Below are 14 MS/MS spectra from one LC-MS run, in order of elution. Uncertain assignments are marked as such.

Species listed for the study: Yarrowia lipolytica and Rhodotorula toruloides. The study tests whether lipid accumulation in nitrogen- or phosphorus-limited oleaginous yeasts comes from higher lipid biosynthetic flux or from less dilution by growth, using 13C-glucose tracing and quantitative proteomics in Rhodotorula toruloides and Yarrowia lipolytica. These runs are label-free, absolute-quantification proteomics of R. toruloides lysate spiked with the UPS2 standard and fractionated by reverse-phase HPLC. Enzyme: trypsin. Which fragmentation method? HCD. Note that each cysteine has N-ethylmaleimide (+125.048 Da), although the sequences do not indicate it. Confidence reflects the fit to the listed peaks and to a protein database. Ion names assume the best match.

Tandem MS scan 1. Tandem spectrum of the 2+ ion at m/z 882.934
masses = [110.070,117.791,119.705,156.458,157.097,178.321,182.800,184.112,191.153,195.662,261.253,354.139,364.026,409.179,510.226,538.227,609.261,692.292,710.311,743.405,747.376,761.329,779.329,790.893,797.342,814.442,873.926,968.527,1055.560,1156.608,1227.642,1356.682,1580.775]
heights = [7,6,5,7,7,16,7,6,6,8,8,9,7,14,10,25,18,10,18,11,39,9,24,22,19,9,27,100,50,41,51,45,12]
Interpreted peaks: 110.070 (Imm-H), 157.097 (a2), 354.139 (int SHE), 409.179 (b4), 510.226 (a5), 538.227 (b5), 609.261 (b6), 692.292 (b7-H2O), 710.311 (b7), 747.376 (y17²⁺), 779.329 (b8-H2O), 790.893 (y18²⁺), 797.342 (b8), 873.926 (precursor-H2O²⁺), 968.527 (y12), 1055.560 (y13), 1156.608 (y14), 1227.642 (y15), 1356.682 (y16), 1580.775 (y18)
Match: SPSHEATSPGAGAGGAGVVR
Est. probability: 90%
Other candidates: n/a
Modifications: none
Molecular formula: C72H117N25O27
Cleavages seen: 7 of 19
From protein: CUE domain-containing protein (FGENESH: predicted gene_7.246, A0A0K3CHN6)
Residues the ladder does not order: S1-P2, P9-R20

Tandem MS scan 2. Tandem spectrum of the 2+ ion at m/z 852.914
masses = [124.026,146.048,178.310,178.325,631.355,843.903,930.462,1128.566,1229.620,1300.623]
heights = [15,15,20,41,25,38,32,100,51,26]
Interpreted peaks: 631.355 (y6), 843.903 (precursor-H2O²⁺), 930.462 (y9), 1128.566 (y11), 1229.620 (y12), 1300.623 (y13)
Match: ATMTATPTPSDSPSGRK
Est. probability: 90%
Other candidates: n/a
Modifications: none
Molecular formula: C69H117N21O27S
Cleavages seen: 5 of 16
Residues the ladder does not order: A1-T4, P7-T8, P9-D11, S12-K17

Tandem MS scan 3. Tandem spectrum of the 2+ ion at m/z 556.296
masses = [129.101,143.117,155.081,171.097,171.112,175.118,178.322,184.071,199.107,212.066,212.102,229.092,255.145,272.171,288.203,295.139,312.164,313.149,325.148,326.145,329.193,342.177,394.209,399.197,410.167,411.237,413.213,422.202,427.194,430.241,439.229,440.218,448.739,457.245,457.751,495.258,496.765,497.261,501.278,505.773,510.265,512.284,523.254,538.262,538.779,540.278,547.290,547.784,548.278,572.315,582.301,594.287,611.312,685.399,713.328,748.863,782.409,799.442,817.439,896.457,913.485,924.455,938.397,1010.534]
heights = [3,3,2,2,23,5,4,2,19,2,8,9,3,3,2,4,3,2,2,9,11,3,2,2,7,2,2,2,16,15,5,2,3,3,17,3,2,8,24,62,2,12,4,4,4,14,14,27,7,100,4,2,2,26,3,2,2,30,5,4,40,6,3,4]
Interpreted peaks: 155.081 (int GP), 171.112 (a2), 175.118 (y1), 199.107 (b2), 212.102 (int PN), 229.092 (int NN), 255.145 (y2-NH3), 272.171 (y2), 295.139 (b3-H2O), 312.164 (y3-NH3), 313.149 (b3), 326.145 (int PNN), 329.193 (y3), 342.177 (int NNI), 399.197 (a4), 410.167 (b4-NH3), 413.213 (y4-NH3), 427.194 (b4), 430.241 (y4), 439.229 (int PNNI), 457.245 (y9²⁺), 496.765 (y10-H2O²⁺), 497.261 (y10-NH3²⁺), 501.278 (y5), 505.773 (y10²⁺), 510.265 (int PNNIA), 512.284 (a5), 523.254 (b5-NH3), 540.278 (b5), 547.290 (precursor-H2O²⁺), 547.784 (precursor-NH3²⁺), 572.315 (y6), 594.287 (b6-NH3), 611.312 (b6), 685.399 (y7), 782.409 (y8-NH3), 799.442 (y8), 896.457 (y9-NH3), 913.485 (y9), 1010.534 (y10)
Match: TPNNIAATGPR
Est. probability: 99%
Other candidates: n/a
Modifications: none
Molecular formula: C46H78N16O16
Cleavages seen: 10 of 10
Residues the ladder does not order: none

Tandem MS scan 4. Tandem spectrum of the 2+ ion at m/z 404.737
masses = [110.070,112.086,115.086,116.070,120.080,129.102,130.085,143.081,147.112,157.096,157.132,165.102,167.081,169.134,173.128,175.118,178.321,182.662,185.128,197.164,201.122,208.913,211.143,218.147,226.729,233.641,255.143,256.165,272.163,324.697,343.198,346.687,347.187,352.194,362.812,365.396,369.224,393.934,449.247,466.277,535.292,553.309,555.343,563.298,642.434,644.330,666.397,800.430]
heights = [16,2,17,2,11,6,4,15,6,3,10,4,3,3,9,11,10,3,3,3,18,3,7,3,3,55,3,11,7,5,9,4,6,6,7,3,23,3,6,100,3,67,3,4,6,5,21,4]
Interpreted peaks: 112.086 (Imm-R-NH3), 115.086 (a2), 143.081 (b2), 157.132 (int AL-CO), 173.128 (int LS-CO), 175.118 (y1), 185.128 (int AL), 201.122 (int LS), 233.641 (y4²⁺), 255.143 (y2-NH3), 256.165 (b3), 324.697 (y6-H2O²⁺), 343.198 (b4), 352.194 (y3-NH3), 369.224 (y3), 449.247 (y4-NH3), 466.277 (y4), 535.292 (y5-H2O), 553.309 (y5), 666.397 (y6)
Match: AALSPPPR
Est. probability: 99%
Other candidates: n/a
Modifications: none
Molecular formula: C36H61N11O10
Cleavages seen: 5 of 7
Residues the ladder does not order: none

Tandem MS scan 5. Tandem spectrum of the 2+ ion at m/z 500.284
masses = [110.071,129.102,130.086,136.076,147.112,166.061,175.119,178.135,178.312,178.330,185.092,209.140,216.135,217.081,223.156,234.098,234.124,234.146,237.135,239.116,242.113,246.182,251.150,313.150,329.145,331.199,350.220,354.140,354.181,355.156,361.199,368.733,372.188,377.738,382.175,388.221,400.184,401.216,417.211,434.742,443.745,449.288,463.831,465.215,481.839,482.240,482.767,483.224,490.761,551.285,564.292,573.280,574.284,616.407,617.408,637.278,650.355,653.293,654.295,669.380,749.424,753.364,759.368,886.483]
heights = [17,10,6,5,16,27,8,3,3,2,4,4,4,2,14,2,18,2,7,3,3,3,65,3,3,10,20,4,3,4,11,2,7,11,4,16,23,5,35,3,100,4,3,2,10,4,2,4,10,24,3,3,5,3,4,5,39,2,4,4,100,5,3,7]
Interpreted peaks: 110.071 (Imm-H), 129.102 (y1-H2O), 130.086 (y1-NH3), 136.076 (Imm-Y), 147.112 (y1), 185.092 (int PS), 209.140 (int HV-CO), 216.135 (y2-H2O), 223.156 (a2), 234.146 (y2), 237.135 (int HV), 242.113 (int GPS), 251.150 (b2), 331.199 (y3), 350.220 (b3), 388.221 (y4), 434.742 (y8-H2O²⁺), 443.745 (y8²⁺), 449.288 (b4), 551.285 (y5), 650.355 (y6), 669.380 (b6), 749.424 (y7), 886.483 (y8)
Match: IHVVYGPSK
Est. probability: 99%
Other candidates: n/a
Modifications: none
Molecular formula: C47H74N12O12
Cleavages seen: 8 of 8
Residues the ladder does not order: none

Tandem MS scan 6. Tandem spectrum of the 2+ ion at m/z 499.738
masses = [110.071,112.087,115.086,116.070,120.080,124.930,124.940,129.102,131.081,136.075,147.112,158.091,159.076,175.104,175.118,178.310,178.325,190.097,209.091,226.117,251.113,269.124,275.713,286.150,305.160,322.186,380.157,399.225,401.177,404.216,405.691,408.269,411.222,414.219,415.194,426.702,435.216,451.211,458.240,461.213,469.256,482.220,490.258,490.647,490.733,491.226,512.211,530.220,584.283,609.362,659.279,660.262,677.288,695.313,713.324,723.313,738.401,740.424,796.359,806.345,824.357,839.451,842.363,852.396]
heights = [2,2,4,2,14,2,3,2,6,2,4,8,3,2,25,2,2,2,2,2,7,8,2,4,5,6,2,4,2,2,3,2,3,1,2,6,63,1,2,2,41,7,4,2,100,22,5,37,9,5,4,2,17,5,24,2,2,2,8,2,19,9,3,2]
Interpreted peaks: 112.087 (Imm-R-NH3), 120.080 (Imm-F), 158.091 (y1-NH3), 175.118 (y1), 269.124 (b2-NH3), 286.150 (b2), 305.160 (y2-NH3), 322.186 (y2), 401.177 (int RED), 415.194 (b3), 426.702 (y6-NH3²⁺), 435.216 (y6²⁺), 469.256 (y3), 490.733 (precursor-H2O²⁺), 491.226 (precursor-NH3²⁺), 512.211 (b4-H2O), 530.220 (b4), 584.283 (y4), 659.279 (b5-H2O), 660.262 (b5-NH3), 677.288 (b5), 695.313 (y5-H2O), 713.324 (y5), 796.359 (a6), 806.345 (b6-H2O), 824.357 (b6), 852.396 (y6-NH3)
Match: EREDFFR
Est. probability: 99%
Other candidates: n/a
Modifications: none
Molecular formula: C44H63N13O14
Cleavages seen: 6 of 6
Residues the ladder does not order: none

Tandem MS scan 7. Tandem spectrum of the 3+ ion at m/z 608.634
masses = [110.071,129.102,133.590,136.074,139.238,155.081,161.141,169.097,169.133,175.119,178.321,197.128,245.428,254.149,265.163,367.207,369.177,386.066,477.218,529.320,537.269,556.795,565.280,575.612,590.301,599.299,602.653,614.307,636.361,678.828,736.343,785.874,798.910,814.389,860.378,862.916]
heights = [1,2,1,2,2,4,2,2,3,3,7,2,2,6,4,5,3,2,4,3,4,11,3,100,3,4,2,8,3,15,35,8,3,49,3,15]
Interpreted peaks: 155.081 (int PG), 169.133 (a2), 175.119 (y1), 197.128 (b2), 254.149 (b3), 265.163 (y4²⁺), 369.177 (int PGVD), 529.320 (y4), 556.795 (y10²⁺), 575.612 (y16³⁺), 614.307 (y11²⁺), 678.828 (y12²⁺), 736.343 (y13²⁺), 785.874 (y14²⁺), 814.389 (y15²⁺), 862.916 (y16²⁺)
Match: VPGVDEDGNPISDRPTR
Est. probability: 99%
Other candidates: n/a
Modifications: none
Molecular formula: C75H122N24O29
Cleavages seen: 9 of 16
From protein: BY PROTMAP: gi|472581643|gb|EMS19371.1| zinc finger, PHD-type protein [Rhodosporidium toruloides NP11] (FGENESH: predicted gene_9.509, A0A0K3CKU7)
Residues the ladder does not order: G8-D13, R14-T16

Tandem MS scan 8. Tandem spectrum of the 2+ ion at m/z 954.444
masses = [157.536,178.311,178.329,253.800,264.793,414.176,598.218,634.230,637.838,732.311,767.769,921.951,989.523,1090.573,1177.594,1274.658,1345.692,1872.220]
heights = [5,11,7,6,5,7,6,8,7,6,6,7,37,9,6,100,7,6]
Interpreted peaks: 634.230 (b7), 637.838 (y12²⁺), 989.523 (y9), 1090.573 (y10), 1177.594 (y11), 1274.658 (y12), 1345.692 (y13)
Match: GDSTDSAPSTPSSSEITIR
Est. probability: 90%
Other candidates: n/a
Modifications: none
Molecular formula: C76H126N22O35
Cleavages seen: 5 of 18
Residues the ladder does not order: G1-S6, P11-R19

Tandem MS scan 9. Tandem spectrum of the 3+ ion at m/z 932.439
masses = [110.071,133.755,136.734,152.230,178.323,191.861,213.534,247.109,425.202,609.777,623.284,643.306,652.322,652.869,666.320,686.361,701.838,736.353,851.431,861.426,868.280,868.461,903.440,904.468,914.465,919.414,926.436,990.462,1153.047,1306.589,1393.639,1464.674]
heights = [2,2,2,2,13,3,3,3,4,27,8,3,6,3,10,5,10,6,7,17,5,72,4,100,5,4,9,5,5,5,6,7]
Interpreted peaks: 110.071 (Imm-H), 609.777 (b11²⁺), 666.320 (b12²⁺), 701.838 (b13²⁺), 736.353 (b14-H2O²⁺), 851.431 (b8), 926.436 (precursor-H2O³⁺), 990.462 (y10), 1153.047 (b23²⁺), 1306.589 (y14), 1393.639 (y15), 1464.674 (y16)
Match: RVQPDSPAHDDIASGSTAAEDALTDGAK
Est. probability: 90%
Other candidates: n/a
Modifications: none
Molecular formula: C114H183N35O47
Cleavages seen: 7 of 27
From protein: Pseudouridine synthase (AAT19DRAFT_12663, A0A2T0AGX4)
Residues the ladder does not order: R1-A8, H9-D11, G15-A18, A19-L23, T24-K28

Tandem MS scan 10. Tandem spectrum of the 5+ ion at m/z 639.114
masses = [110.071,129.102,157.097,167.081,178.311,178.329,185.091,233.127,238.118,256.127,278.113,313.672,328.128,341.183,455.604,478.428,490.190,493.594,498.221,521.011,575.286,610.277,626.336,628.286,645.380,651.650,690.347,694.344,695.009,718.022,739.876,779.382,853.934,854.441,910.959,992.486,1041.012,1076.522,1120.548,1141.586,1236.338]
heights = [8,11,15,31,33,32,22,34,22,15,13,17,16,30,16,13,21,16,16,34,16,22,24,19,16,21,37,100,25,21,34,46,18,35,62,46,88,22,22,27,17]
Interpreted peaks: 110.071 (Imm-H), 129.102 (y1-H2O), 157.097 (int GV), 167.081 (int PS-H2O), 185.091 (int PS), 238.118 (int PSA-H2O), 256.127 (int PSA), 278.113 (int YN), 313.672 (y5²⁺), 341.183 (b4-H2O), 490.190 (int PYND), 493.594 (y13³⁺), 498.221 (int PDGVE), 610.277 (b7-H2O), 626.336 (y5), 628.286 (b7), 690.347 (y12²⁺), 694.344 (y18³⁺), 718.022 (y19³⁺), 739.876 (y13²⁺), 779.382 (y21³⁺), 853.934 (y15²⁺), 854.441 (y7), 910.959 (y16²⁺), 992.486 (y17²⁺), 1041.012 (y18²⁺), 1076.522 (y19²⁺), 1141.586 (y10)
Match: VASTPDGVEPSAPYNDLVTHGMVLDEHGRK
Est. probability: 90%
Other candidates: n/a
Modifications: none
Molecular formula: C137H215N39O47S
Cleavages seen: 12 of 29
From protein: isoleucine--tRNA ligase (FGENESH: predicted gene_7.413, A0A0K3CHQ3)
Residues the ladder does not order: V1-G7, V8-E9, P10-S11, D16-L17, T19-H20, G21-V23, L24-D25, E26-K30

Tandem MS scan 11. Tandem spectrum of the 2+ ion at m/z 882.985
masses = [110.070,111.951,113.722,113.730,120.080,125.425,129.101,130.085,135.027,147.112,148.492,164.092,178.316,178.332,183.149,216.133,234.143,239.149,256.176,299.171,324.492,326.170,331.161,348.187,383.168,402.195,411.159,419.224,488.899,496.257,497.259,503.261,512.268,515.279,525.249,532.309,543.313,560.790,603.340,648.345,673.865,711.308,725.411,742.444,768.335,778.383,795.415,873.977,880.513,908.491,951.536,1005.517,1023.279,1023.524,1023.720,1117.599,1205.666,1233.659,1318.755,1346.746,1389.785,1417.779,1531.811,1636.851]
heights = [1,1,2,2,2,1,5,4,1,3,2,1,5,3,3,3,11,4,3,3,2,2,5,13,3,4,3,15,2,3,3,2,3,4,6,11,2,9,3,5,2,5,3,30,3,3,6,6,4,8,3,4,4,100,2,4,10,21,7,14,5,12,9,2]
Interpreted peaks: 120.080 (Imm-F), 129.101 (y1-H2O), 130.085 (y1-NH3), 147.112 (y1), 216.133 (y2-H2O), 234.143 (y2), 239.149 (b2-NH3), 256.176 (b2), 299.171 (int LAN), 326.170 (int LDP), 331.161 (y3-NH3), 348.187 (y3), 402.195 (y4-NH3), 419.224 (y4), 503.261 (b8-H2O²⁺), 512.268 (b8²⁺), 515.279 (y5-NH3), 532.309 (y5), 560.790 (b9²⁺), 648.345 (b5), 725.411 (y7-NH3), 742.444 (y7), 778.383 (b6-NH3), 795.415 (b6), 873.977 (precursor-H2O²⁺), 908.491 (b7), 1005.517 (b8-H2O), 1023.524 (b8), 1205.666 (a10), 1233.659 (b10), 1318.755 (a11), 1346.746 (b11), 1389.785 (a12), 1417.779 (b12), 1531.811 (b13)
Match: VRQTYFLDPILANSK
Est. probability: 99%
Other candidates: n/a
Modifications: none
Molecular formula: C81H129N21O23
Cleavages seen: 11 of 14
Residues the ladder does not order: V1-R2, Q3-Y5

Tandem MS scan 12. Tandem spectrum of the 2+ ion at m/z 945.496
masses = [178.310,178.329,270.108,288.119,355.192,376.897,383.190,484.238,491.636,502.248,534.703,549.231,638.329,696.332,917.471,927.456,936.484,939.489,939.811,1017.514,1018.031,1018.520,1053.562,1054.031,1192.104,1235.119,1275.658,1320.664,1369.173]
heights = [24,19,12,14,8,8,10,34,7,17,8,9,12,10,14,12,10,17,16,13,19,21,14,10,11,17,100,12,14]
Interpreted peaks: 270.108 (b3-H2O), 288.119 (b3), 383.190 (b4-H2O), 484.238 (b5-H2O), 502.248 (b5), 638.329 (y11²⁺), 936.484 (precursor-H2O²⁺), 1275.658 (y11)
Match: [Acetyl]-SASITIPSPFDAHVHLR
Est. probability: 60%
Other candidates: n/a

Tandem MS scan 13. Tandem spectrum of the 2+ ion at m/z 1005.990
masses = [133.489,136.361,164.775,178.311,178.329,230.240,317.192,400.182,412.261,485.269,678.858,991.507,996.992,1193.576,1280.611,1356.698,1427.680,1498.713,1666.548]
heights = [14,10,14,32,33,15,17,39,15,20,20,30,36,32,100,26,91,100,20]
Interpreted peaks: 317.192 (y3), 400.182 (b5), 996.992 (precursor-H2O²⁺), 1193.576 (y11), 1280.611 (y12), 1427.680 (y13), 1498.713 (y14)
Match: LGGDGIAFSSDDAEFVIAAR
Est. probability: 90%
Other candidates: n/a
Modifications: none
Molecular formula: C88H135N23O31
Cleavages seen: 6 of 19
Residues the ladder does not order: L1-G5, S10-I17, A18-R20

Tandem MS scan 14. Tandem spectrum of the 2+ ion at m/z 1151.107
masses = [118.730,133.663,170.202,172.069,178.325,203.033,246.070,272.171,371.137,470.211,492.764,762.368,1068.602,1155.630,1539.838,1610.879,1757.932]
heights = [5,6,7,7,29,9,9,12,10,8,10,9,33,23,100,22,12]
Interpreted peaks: 272.171 (y2), 762.368 (b8), 1068.602 (y10), 1155.630 (y11), 1539.838 (y15), 1610.879 (y16), 1757.932 (y17)
Match: SNASLAFAPSSLSPPSTTLSLPR
Est. probability: 90%
Other candidates: n/a
Modifications: none
Molecular formula: C101H165N27O34
Cleavages seen: 6 of 22
From protein: Uncharacterized protein (AAT19DRAFT_11304, A0A2S9ZXR5)
Residues the ladder does not order: S1-A6, P9-L12, P14-L21, P22-R23